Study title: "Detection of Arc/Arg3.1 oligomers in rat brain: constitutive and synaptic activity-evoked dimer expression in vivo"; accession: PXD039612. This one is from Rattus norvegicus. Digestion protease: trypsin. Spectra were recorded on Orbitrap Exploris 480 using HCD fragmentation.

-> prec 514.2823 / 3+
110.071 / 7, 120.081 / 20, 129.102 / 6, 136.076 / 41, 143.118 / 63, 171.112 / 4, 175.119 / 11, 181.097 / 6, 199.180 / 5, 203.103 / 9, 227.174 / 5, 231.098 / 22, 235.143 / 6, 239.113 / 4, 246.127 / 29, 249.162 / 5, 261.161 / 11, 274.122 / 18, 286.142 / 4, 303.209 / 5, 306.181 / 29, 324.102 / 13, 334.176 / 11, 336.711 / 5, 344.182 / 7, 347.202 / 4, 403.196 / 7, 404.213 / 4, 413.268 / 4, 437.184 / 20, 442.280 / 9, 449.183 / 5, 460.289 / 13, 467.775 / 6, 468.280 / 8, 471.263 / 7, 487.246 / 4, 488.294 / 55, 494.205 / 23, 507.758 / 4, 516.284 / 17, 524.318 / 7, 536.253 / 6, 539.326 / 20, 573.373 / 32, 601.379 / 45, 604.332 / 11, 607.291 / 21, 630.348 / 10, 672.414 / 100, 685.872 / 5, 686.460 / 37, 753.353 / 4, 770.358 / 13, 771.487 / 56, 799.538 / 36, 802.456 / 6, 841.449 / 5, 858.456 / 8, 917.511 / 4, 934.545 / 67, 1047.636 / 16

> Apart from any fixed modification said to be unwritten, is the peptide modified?
Yes, specifically carbamidomethylation on the N-terminus and carbamidomethylation on C3.

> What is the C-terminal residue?
Arginine (R).

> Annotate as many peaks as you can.
y1 +R = 175.119 | y2 +K = 303.209 | y4 +GQ = 488.294 | y5 +I = 601.379 | y6 +A = 672.414 | y6++ = 336.711 | y7 +V = 771.487 | y8 +Y = 934.545 | y8++ = 467.775 | y9 +I = 1047.636 | y9++ = 524.318 | y10++ +C[Carbamidomethyl] = 604.332 | y11++ +Y = 685.872 | b1 +[Carbamidomethyl]-L = 171.112 | b2 +Y = 334.176 | b3 +C[Carbamidomethyl] = 494.205 | b4 +I = 607.291 | b5 +Y = 770.358 | y4-NH3 = 471.263 | y8-NH3 = 917.511 | a1 = 143.118 | a2 = 306.181 | int. C[Carbamidomethyl]I-CO = 246.127 | int. C[Carbamidomethyl]I = 274.122 | int. YC[Carbamidomethyl] = 324.102 | int. YC[Carbamidomethyl]I = 437.184 | int. C[Carbamidomethyl]IYV = 536.253 | Y immonium = 136.076

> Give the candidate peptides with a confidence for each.
#1 [Carbamidomethyl]-LYC[Carbamidomethyl]IYVAIGQKR	fairly confident

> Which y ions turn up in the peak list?
y1, y2, y4, y5, y6, y7, y8, y9, y10 and y11.

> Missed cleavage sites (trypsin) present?
1, after K11.

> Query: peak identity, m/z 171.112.
m/z: 171.112 | Ion: b1 | Description: the first residue (L), charge 1+

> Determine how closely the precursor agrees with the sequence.
Calculated m/z 514.2817 implies an error of +1.2 ppm.